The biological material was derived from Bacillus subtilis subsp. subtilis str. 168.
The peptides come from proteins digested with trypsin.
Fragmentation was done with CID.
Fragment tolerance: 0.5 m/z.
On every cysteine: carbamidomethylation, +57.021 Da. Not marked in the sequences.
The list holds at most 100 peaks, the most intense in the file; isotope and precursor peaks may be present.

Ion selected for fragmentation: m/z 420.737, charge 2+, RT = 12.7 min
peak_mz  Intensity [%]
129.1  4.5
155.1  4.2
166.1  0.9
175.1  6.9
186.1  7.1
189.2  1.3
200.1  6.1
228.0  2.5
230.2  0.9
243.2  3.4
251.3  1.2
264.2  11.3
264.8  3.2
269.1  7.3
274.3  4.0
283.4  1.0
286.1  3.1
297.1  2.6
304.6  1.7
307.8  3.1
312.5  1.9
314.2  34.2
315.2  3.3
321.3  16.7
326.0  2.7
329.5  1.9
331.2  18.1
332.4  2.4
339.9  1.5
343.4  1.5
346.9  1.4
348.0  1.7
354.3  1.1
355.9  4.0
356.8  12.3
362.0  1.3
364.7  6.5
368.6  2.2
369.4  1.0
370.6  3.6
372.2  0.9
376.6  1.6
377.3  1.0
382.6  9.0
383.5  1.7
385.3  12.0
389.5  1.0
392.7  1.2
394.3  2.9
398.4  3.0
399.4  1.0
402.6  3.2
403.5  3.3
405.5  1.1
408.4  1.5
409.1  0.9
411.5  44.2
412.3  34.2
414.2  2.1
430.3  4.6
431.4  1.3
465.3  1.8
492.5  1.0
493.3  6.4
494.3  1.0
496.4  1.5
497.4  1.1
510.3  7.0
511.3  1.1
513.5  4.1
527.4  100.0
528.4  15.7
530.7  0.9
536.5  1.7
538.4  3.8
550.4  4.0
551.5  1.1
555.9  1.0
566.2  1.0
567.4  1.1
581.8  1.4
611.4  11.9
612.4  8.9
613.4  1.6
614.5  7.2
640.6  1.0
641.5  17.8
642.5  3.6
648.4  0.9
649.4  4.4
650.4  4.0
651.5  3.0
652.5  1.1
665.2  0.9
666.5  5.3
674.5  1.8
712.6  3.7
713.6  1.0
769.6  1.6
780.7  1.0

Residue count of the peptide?
Residue count: 9.

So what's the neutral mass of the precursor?
First m/z − 1.00728, then × 2: 839.459 Da.

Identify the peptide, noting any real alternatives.
AGANPVGVR, probability 99%

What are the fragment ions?
527.4 -> y5; 411.5 -> prec-H2O++; 314.2 -> b4; 331.2 -> y3; 641.5 -> y6; 321.3 -> y6++; 528.4 -> y5 isotope; 356.8 -> y7++; 385.3 -> y8++; 264.2 -> y5++; 175.1 -> y1; 493.3 -> b6-NH3; 200.1 -> b3; 666.5 -> b8; 430.3 -> y4; 129.1 -> b2; 649.4 -> b8-NH3; 550.4 -> b7-NH3; 274.3 -> y2; 642.5 -> y6 isotope; 394.3 -> b5-NH3; 297.1 -> b4-NH3; 431.4 -> y4 isotope; 551.5 -> b7-NH3 isotope; 494.3 -> b6-NH3 isotope